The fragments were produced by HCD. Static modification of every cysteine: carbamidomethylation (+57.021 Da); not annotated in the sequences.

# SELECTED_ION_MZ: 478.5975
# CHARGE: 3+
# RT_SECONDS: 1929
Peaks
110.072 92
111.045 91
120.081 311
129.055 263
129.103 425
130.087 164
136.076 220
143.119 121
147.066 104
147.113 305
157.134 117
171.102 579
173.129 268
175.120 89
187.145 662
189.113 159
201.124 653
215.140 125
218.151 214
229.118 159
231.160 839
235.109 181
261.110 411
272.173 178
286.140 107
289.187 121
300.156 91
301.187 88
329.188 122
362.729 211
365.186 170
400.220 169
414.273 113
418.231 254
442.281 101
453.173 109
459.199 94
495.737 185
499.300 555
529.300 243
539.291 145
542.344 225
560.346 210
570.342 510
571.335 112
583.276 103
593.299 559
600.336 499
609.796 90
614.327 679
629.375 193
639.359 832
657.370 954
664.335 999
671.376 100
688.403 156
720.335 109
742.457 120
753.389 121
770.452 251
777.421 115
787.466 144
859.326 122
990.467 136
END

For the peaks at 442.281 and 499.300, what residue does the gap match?
Observed 57.019, residue mass 57.021, matched to glycine (G).

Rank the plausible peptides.
RAITGASLADIM(ox)AK
Confidence: high

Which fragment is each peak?
129.103 -> y(1)-H2O, 130.087 -> y(1)-NH3, 147.113 -> y(1), 201.124 -> y(2)-NH3, 218.151 -> y(2), 300.156 -> LAD internal, 301.187 -> y(3)-CH4SO, 329.188 -> b(7)^2+, 365.186 -> y(3), 414.273 -> y(4)-CH4SO, 442.281 -> b(4), 499.300 -> b(5), 529.300 -> y(5)-CH4SO, 542.344 -> a(6), 570.342 -> b(6), 593.299 -> y(5), 600.336 -> y(6)-CH4SO, 629.375 -> a(7), 639.359 -> b(7)-H2O, 657.370 -> b(7), 664.335 -> y(6), 742.457 -> a(8), 770.452 -> b(8), 777.421 -> y(7)

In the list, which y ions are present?
y1, y2, y3, y5, y6 and y7.

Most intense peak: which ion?
Identity of m/z 664.335: y(6) - the last 6 residues (ADIMAK), charge 1+.

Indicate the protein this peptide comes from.
Large ribosomal subunit protein eL24 (RPL24, P83731), residues 80 to 93.